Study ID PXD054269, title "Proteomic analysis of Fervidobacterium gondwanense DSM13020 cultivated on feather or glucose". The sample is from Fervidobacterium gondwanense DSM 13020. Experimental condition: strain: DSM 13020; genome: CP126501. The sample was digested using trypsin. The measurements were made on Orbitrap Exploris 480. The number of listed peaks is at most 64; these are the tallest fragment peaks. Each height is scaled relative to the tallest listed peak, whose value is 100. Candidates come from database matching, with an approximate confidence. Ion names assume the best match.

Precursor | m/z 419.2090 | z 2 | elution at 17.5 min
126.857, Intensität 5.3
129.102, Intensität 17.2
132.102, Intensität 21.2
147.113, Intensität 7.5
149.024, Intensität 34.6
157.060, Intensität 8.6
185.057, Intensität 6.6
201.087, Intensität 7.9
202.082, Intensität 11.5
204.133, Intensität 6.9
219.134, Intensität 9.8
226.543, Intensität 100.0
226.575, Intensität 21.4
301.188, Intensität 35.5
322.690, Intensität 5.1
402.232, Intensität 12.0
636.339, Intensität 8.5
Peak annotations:
m/z 129.102: y1-H2O
m/z 147.113: y1
m/z 185.057: b2-NH3
m/z 202.082: b2
m/z 204.133: y2
m/z 301.188: y3
m/z 402.232: y4
m/z 636.339: y6
Sequences that fit:
1) SNSFTPGK, probability 0.99
Modified residues: none
Elemental formula: C36H56N10O13
Calculated monoisotopic mass: 836.4028 Da
Precursor mass error: +0.7 ppm
Explained intensity: 33%
Cleavages seen: 5 of 7
From protein: Cellobiose phosphorylase (SAMN02745226_00450, A0A1M7S434)
Precursor neutral mass: 836.403 Da